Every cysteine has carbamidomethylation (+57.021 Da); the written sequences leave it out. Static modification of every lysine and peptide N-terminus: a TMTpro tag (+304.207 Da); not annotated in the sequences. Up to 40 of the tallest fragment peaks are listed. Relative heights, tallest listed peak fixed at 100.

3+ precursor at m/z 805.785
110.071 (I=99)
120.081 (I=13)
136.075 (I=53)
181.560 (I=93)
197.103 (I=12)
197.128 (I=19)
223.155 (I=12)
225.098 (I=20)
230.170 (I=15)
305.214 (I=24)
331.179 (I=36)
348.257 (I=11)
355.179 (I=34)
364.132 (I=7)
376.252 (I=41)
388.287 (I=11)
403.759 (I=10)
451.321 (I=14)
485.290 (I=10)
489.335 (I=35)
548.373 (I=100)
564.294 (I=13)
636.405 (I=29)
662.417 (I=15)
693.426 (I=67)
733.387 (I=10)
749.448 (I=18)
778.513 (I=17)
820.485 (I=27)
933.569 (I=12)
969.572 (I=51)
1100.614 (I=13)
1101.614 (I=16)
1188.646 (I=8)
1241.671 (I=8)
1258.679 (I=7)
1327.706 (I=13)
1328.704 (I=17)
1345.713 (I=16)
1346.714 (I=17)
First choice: ALFGLYMSASHIASNPK - firm
Formula: C98[13C]14H177N23[15N]4O29S; Calculated mass: 2414.3277 Da; Explained intensity: 71%; Bonds covered: 14 of 16; From protein: ER membrane protein complex subunit 2 (EMC2, Q15006); Position in protein: 228-244; Protein's organism: Homo sapiens; Neutral mass: 2414.333 Da; Order not fixed by the main ion series: L5-Y6, S8-A9
Ion assignments: 451.321 y1 +K, 548.373 y2 +P, 662.417 y3 +N, 749.448 y4 +S, 820.485 y5 +A, 933.569 y6 +I, 376.252 b1 +A, 489.335 b2 +L, 636.405 b3 +F, 693.426 b4 +G, 969.572 b6 +LY, 1100.614 b7 +M, 1258.679 b9 +SA, 1345.713 b10 +S, 1327.706 b10-H2O, 348.257 a1, 197.103 internal-SH-CO, 225.098 internal-SH, 110.071 H immonium, 120.081 F immonium, 136.075 Y immonium, 305.214 cleaved tag, 1101.614 b7 isotope, 1328.704 b10-H2O isotope, 1346.714 b10 isotope

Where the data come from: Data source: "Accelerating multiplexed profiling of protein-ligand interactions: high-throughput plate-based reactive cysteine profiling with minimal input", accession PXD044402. This one is from Homo sapiens. Experimental condition: strain: HEK293T; material: cell lysate; extract: DBIA-labelled cysteine peptides, streptavidin enrichment. Cleaved with trypsin. Acquisition details: instrument Orbitrap Eclipse, fragmentation HCD.